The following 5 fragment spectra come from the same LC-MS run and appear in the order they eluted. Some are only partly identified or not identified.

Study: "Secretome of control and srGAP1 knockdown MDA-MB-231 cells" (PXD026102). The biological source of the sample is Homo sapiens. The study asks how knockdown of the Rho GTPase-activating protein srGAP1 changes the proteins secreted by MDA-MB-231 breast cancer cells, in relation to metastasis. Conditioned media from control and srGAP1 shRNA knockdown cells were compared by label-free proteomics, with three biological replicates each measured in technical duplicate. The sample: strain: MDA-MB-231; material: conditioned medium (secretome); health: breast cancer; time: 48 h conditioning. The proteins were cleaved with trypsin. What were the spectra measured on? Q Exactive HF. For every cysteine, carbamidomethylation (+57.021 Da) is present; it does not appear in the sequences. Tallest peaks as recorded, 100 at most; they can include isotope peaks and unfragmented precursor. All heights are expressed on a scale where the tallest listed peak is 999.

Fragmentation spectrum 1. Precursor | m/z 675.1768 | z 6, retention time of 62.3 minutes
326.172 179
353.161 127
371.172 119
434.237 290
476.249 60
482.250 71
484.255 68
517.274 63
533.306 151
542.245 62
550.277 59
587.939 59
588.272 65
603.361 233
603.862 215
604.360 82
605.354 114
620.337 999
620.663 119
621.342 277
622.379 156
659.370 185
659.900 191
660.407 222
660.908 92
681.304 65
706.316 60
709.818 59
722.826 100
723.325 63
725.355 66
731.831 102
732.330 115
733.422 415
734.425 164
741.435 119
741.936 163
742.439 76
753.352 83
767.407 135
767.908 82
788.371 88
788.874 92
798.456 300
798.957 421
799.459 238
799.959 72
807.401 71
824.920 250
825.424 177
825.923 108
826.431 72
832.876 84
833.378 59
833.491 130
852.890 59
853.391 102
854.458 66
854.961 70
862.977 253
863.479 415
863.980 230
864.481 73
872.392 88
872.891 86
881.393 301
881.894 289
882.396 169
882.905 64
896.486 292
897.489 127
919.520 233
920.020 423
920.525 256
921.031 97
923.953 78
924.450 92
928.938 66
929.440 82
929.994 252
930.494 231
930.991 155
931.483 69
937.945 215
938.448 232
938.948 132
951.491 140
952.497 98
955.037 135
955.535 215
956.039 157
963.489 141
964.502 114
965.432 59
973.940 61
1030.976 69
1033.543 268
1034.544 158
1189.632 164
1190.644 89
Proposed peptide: EALPSWLHWDSQSHTLEGLPLDTDKGVHYISVSATR
Chance of being right: 90%
Matched peaks: 620.337: y6; 733.422: y7; 896.486: y8; 434.237: y4; 621.342: y6 M+1; 1033.543: y9; 929.994: y17^2+; 824.920: y15^2+; 930.494: y17^2+ M+1; 659.370: y12^2+; 326.172: internal PLD; 825.424: y15^2+ M+1; 734.425: y7 M+1; 1189.632: y11; 1034.544: y9 M+1; 930.991: y17^2+ M+2; 533.306: y5; 767.407: y14^2+; 353.161: internal PSW-H2O; 897.489: y8 M+1; 371.172: internal PSW; 825.923: y15^2+ M+2; 1190.644: y11 M+1; 767.908: y14^2+ M+1; 826.431: y15^2+ M+3; 484.255: internal LPSW; 517.274: y9^2+; 542.245: internal PLDTD; 550.277: y15^3+

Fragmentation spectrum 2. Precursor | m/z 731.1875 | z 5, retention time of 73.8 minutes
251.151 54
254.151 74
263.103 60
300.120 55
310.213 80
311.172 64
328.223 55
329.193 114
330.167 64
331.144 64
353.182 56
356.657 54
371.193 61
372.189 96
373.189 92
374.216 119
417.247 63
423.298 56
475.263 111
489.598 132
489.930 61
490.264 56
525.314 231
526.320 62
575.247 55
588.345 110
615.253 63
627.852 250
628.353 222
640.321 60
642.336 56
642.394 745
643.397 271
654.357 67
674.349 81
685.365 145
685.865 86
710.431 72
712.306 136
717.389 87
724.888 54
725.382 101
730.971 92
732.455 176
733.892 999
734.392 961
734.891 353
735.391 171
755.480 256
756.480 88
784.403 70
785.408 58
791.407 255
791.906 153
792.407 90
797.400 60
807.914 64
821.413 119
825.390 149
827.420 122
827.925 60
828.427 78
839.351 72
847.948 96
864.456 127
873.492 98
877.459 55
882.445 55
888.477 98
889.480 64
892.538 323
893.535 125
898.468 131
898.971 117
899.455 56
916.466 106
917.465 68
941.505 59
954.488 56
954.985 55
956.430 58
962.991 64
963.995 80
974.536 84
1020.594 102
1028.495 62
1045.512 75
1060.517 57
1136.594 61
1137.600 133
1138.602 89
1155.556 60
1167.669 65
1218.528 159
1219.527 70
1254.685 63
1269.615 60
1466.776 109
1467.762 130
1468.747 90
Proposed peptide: GLASLEQLYLHFNQIETLDPDSFQHLPKLER
Chance of being right: 99%
Matched peaks: 733.892: y12^2+; 734.392: y12^2+ M+1; 642.394: y5; 734.891: y12^2+ M+2; 892.538: y7; 643.397: y5 M+1; 755.480: y6; 791.407: y13^2+; 627.852: y10^2+; 628.353: y10^2+ M+1; 735.391: y12^2+ M+3; 791.906: y13^2+ M+1; 685.365: y11^2+; 712.306: internal PDSFQH; 489.598: y12^3+; 898.468: y15^2+; 864.456: b15^2+; 893.535: y7 M+1; 898.971: y15^2+ M+1; 1466.776: y12; 1020.594: y8; 725.382: y12-NH3^2+; 847.948: y14^2+; 1468.747: b13-H2O; 792.407: y13^2+ M+2; 756.480: y6 M+1; 685.865: y11^2+ M+1; 1167.669: y9; 807.914: b14^2+; 330.167: internal SLE; 962.991: y16^2+; 311.172: b4-H2O; 417.247: y3; 1254.685: y10; 489.930: y12^3+ M+1; 371.193: internal LEQ; 642.336: y16^3+; 490.264: y12^3+ M+2; 954.488: y16-NH3^2+; 353.182: internal LEQ-H2O; 954.985: y16-NH3^2+ M+1; 300.120: internal PDS; 575.247: internal PDSFQ; 724.888: y12-H2O^2+; 251.151: internal LH

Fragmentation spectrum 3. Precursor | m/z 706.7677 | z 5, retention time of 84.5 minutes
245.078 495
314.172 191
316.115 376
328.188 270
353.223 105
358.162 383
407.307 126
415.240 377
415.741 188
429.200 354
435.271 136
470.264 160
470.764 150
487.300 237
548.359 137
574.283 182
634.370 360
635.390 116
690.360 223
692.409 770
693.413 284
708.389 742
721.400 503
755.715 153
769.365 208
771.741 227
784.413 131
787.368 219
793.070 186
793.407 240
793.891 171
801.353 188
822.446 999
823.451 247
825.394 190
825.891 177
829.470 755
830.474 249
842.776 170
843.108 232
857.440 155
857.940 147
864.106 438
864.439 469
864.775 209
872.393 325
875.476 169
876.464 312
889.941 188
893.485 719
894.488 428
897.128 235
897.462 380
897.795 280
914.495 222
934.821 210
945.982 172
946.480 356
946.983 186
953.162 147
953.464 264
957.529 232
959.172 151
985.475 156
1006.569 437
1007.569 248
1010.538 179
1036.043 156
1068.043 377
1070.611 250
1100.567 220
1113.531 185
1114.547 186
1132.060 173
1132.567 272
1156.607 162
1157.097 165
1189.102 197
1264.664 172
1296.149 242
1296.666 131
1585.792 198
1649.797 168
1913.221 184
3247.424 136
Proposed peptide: DLADELALVDVIEDKLKGEMM[Oxidation]DLQHGSLFLR
Chance of being right: 50%
Could also be: DLADELALVDVIEDKLKGEM[Oxidation]MDLQHGSLFLR [40%]
Matched peaks (best match): 692.409: y6; 829.470: y7; 864.439: y22^3+ M+1; 864.106: y22^3+; 358.162: internal DEL; 897.462: y23^3+ M+1; 415.240: y7^2+; 316.115: internal ADE; 946.480: y16^2+ M+1; 429.200: internal LADE; 693.413: y6 M+1; 897.795: y23^3+ M+2; 1132.567: y19^2+ M+1; 328.188: internal LVD; 1070.611: y9; 830.474: y7 M+1; 897.128: y23^3+; 957.529: y8; 934.821: y24^3+; 864.775: y22^3+ M+2; 1585.792: y14-CH4SO; 314.172: internal ELA; 825.394: y14^2+; 415.741: y7^2+ M+1; 946.983: y16^2+ M+2; 825.891: y14^2+ M+1; 1132.060: y19^2+; 945.982: y16^2+; 1649.797: y14; 470.264: y8-H2O^2+; 470.764: y8-H2O^2+ M+1; 548.359: y4; 435.271: y3; 635.390: y5

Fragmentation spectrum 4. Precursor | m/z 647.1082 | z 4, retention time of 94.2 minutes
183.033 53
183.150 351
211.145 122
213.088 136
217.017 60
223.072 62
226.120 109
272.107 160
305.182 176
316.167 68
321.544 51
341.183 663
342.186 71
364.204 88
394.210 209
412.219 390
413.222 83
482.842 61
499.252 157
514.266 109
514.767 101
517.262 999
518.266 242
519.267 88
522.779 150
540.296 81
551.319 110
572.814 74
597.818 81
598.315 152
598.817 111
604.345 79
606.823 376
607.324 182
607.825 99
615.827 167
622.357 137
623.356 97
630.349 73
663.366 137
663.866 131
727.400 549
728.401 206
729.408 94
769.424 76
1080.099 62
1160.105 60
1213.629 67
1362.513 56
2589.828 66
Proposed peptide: QAAQKLEQFVSILMASIPLPDKAS
Chance of being right: 90%
Matched peaks: 517.262: y5; 341.183: internal PDK; 727.400: y7; 412.219: internal PDKA; 606.823: b11-H2O^2+; 183.150: internal IP-CO; 518.266: internal LEQF; 728.401: y7 M+1; 607.324: b11-H2O^2+ M+1; 305.182: y3; 615.827: b11^2+; 499.252: y5-H2O; 522.779: b9^2+; 622.357: internal PLPDKA; 663.366: b12-H2O^2+; 213.088: internal PD; 663.866: b12-H2O^2+ M+1; 211.145: internal IP; 551.319: internal PLPDK; 514.266: b9-NH3^2+; 514.767: b9-NH3^2+ M+1; 607.825: b11-H2O^2+ M+2; 623.356: internal PLPDKA M+1; 729.408: y7 M+2; 364.204: y7^2+; 519.267: internal LEQF M+1; 413.222: internal PDKA M+1; 769.424: b7; 630.349: y6; 342.186: internal PDK M+1; 1213.629: b11-NH3

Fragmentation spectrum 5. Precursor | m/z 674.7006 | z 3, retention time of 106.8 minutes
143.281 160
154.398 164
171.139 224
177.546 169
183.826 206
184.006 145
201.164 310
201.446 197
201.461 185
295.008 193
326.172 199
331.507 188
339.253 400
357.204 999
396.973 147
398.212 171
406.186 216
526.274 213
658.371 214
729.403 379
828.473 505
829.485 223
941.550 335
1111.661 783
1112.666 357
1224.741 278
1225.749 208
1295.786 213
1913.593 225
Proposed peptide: YTGYGNAAGLLAARGLLAGGR
Chance of being right: 60%
Matched peaks: 941.550: y10; 1224.741: y13; 1295.786: y14; 1225.749: y13 M+1